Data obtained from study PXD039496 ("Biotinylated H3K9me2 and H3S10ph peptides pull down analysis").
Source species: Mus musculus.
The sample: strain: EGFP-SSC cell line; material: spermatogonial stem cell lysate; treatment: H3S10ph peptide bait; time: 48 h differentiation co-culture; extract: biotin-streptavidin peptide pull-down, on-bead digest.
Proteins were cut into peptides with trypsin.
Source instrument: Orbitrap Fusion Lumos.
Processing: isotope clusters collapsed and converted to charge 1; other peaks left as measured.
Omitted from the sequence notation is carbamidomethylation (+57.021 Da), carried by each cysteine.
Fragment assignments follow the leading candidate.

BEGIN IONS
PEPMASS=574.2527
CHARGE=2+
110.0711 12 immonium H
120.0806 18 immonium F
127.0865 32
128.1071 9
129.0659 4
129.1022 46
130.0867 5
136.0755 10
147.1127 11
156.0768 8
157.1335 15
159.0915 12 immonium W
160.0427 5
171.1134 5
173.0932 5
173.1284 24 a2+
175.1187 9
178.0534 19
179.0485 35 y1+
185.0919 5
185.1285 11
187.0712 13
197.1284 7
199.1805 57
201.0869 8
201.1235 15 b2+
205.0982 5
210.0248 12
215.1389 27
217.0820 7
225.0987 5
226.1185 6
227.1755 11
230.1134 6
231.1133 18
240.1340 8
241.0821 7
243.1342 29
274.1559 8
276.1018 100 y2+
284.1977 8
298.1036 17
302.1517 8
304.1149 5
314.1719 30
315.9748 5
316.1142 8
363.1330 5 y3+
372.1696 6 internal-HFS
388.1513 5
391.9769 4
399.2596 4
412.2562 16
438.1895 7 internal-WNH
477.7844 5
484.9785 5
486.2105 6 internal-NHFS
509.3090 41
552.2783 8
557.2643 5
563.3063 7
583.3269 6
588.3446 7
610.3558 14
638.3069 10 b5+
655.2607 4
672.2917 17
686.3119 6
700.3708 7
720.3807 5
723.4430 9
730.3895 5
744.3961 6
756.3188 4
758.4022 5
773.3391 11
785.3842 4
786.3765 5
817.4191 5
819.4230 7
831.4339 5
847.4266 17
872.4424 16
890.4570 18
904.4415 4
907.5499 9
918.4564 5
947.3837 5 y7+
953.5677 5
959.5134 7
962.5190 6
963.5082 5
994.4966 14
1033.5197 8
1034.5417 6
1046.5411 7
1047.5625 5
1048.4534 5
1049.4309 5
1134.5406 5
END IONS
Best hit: VTWNHFSPC
Chance of being right: 98%
Molecular formula: C52H70N14O14S; Calculated monoisotopic mass: 1146.4917 Da; Mass error: -0.7 ppm; Source protein: Periodic tryptophan protein 1 homolog (Pwp1, Q99LL5); Protein positions: 347-355; Taxon: Mus musculus; Peptide ends: one end was not made by the enzyme